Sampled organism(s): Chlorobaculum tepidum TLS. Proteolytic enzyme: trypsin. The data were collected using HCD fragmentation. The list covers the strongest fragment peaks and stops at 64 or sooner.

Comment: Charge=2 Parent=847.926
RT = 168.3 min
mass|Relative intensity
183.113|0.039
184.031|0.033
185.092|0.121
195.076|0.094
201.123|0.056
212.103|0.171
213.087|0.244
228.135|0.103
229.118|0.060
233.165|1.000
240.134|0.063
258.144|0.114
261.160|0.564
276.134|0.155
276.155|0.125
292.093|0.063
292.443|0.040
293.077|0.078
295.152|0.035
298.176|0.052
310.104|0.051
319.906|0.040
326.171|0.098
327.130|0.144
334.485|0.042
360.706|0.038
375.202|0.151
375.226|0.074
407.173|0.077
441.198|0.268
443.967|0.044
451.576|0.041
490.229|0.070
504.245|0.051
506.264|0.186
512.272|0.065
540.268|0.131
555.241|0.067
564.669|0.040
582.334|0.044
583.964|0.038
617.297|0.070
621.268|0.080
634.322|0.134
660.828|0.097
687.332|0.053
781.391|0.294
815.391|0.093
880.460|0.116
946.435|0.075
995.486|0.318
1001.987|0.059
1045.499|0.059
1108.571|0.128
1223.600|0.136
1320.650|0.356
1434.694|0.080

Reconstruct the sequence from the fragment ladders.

From precursor m/z 847.926 and charge 2+, the neutral mass comes to 1693.837 Da.

y ladder (C-terminus first), start = water + proton (19.018):
y2 276.155: +257.137 = a gap, perhaps E + K, or R + T
y3 375.226: +99.071 = V
y4 506.264: +131.038 = M
y5 634.322: +128.058 = Q
y6 781.391: +147.069 = F
y7 880.460: +99.069 = V
y8 995.486: +115.026 = D
y9 1108.571: +113.085 = L/I
y10 1223.600: +115.029 = D
y12 1434.694: +211.094 = a gap, perhaps N + P
The last y ion falls 260.15 short of MH+, which corresponds to a gap, perhaps F + L/I

Start at 1.007 (a proton) and follow the b series from the N-terminus:
b2 261.160: +260.153 = a gap, perhaps F + L/I
b3 375.202: +114.042 = N
b(n) 815.391: +440.189 = a gap (residues unknown)

From b 375.202, y 1223.600 and the neutral mass: 97.05 = P

Reading, N- to C-terminus: [gap 260.153]NPDLDVFQMV[gap 257.137] (unresolved stretches are given as masses). L stands for leucine or isoleucine, which have the same mass.

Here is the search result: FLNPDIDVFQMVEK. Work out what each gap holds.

260.153 Da is FL, whose residues add up to 260.152.
257.137 Da is EK, whose residues add up to 257.138.
Peptide mass: 1693.839 Da (calculated).

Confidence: 99%
Annotated peaks: int(PD-CO) at 185.092; int(DI-CO) at 201.123; int(NP) at 212.103; int(PD) at 213.087; int(LN) at 228.135; int(DI) at 229.118; a2 at 233.165; y2-H2O at 258.144; b2 at 261.160; int(FQ) at 276.134; y2 at 276.155; int(PDI) at 326.171; int(NPD) at 327.130; b3 at 375.202; y3 at 375.226; int(FQM) at 407.173; int(PDID) at 441.198; int(DVFQ) at 490.229; y4 at 506.264; int(PDIDV) at 540.268; y5-NH3 at 617.297; y5 at 634.322; y11 2+ at 660.828; int(PDIDVF) at 687.332; y6 at 781.391; b7 at 815.391; y7 at 880.460; y8 at 995.486; y9 at 1108.571; y10 at 1223.600; y12 at 1434.694